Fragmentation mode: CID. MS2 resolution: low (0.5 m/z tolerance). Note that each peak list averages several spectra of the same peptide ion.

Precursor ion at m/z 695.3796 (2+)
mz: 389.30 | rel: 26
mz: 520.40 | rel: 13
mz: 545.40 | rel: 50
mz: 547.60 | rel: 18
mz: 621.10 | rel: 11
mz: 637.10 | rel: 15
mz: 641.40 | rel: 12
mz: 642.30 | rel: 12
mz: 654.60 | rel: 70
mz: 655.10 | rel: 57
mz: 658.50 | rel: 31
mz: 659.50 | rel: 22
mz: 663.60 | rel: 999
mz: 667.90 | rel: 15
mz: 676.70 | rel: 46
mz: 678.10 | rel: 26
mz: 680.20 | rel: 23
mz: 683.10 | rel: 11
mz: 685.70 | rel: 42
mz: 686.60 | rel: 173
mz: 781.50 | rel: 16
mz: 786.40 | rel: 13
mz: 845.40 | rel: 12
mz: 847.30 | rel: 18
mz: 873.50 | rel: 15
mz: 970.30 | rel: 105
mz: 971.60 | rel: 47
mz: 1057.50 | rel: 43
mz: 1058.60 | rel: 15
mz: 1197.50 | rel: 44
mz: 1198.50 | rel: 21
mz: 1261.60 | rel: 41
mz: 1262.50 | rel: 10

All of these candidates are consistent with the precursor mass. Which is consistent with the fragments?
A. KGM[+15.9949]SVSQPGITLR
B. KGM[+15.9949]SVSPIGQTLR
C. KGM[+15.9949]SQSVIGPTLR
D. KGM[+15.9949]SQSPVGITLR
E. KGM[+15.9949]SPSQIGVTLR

(E)
Matches (b and y ions) = 4 for A, 5 for B, 5 for C, 5 for D and 9 for E.

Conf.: near certain, 99%
Fragment annotation: y_3 at 389.30, y_5 at 545.40, y_6 at 658.50, y_9 at 970.30, y_10 at 1057.50, y_12 at 1261.60, b_8 at 845.40, b_12-18 at 1197.50, prec-18^2+ at 686.60, y_10 isotope at 1058.60, y_12 isotope at 1262.50